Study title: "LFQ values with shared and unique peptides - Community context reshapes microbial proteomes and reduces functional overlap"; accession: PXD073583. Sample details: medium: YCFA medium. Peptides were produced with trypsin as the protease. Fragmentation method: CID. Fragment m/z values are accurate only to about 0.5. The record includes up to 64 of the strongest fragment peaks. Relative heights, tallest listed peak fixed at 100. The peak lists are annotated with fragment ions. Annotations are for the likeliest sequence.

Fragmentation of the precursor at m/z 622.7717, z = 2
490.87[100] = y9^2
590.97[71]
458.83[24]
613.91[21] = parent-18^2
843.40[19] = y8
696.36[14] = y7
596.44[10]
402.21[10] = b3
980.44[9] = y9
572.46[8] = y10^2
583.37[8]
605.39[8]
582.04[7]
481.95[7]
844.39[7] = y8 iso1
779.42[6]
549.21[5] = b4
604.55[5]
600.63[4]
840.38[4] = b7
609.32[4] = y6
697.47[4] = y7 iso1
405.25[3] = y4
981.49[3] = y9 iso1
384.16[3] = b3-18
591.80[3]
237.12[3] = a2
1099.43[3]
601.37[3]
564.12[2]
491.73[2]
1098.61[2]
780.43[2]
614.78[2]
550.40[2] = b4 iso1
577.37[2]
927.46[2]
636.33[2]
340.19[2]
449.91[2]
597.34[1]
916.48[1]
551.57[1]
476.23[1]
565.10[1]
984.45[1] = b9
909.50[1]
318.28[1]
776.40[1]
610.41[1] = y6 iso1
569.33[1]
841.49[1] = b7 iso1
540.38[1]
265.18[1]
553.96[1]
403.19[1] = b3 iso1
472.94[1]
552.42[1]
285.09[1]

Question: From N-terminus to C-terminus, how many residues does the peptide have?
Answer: Peptide length = 11 residues.

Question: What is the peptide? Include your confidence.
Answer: TYHM[Oxidation]SGFSGNK
Confidence in the match: 99%

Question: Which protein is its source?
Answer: Arabinogalactan oligomer / maltooligosaccharide transport system substrate-binding protein (SAMN02745229_03142, A0A1M6BE07, Butyrivibrio fibrisolvens), residues 324 to 334.

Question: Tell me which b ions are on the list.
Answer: b3, b4, b7 and b9.

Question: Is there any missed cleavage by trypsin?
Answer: It has none.

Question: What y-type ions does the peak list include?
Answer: y4, y6, y7, y8, y9 and y10.